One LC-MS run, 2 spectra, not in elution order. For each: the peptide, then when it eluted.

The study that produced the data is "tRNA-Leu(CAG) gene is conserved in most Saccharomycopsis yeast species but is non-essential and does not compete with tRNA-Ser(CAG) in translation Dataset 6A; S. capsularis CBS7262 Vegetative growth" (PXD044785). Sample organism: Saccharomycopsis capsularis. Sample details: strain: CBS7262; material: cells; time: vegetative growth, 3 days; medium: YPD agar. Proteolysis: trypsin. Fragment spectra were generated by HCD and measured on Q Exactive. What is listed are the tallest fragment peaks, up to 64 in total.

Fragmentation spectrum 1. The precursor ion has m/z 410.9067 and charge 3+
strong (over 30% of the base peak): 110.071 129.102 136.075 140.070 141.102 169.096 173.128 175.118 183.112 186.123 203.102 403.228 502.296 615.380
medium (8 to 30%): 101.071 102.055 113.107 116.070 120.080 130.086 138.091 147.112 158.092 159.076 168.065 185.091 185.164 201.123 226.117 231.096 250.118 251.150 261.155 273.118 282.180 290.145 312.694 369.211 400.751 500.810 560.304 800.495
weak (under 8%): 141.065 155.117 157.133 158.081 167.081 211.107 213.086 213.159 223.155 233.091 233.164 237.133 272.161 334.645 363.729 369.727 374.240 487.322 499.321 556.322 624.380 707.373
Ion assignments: y1 +R 175.12, y2 +D 290.15, y3 +I 403.23, y4 +V 502.30, y5 +L 615.38, y6 +K(+57.02) 800.50, y6(2+) 400.75, y8(2+) +SL 500.81, b2 +TE 231.10, y1-NH3 158.09, y2-NH3 273.12, y9-H2O(2+) 556.32, b2-H2O 213.09, a2 203.10, int. SLK(+57.02)L 499.32, imm. E 102.06
Best candidate: TESLK(+57.02)LVIDR
Probability correct: 90%
Could also be: none
Retention time: 64.0 min

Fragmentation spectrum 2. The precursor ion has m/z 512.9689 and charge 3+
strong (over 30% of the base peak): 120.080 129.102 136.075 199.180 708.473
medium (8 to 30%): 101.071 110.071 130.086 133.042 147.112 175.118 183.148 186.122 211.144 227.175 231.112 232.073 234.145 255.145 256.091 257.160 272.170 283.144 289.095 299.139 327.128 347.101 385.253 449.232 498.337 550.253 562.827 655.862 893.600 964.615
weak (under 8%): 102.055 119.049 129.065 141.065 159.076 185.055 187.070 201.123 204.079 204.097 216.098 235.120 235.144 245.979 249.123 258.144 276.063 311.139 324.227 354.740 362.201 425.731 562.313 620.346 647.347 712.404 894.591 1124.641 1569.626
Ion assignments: y1 +R 175.12, y2 +P 272.17, y3 +I 385.25, y9 964.62, y10 +C(+57.02) 1124.64, y10(2+) 562.83, y11(2+) +D 620.35, y12(2+) +A 655.86, y13(2+) +L 712.40, b2 +LL 227.18, y2-NH3 255.15, y12-NH3(2+) 647.35, a2 199.18, int. ADC(+57.02) 347.10, imm. C(cam) 133.04
Best candidate: LLADC(+57.02)VGKPVVIPR
Probability correct: 99%
Could also be: none
Retention time: 78.9 min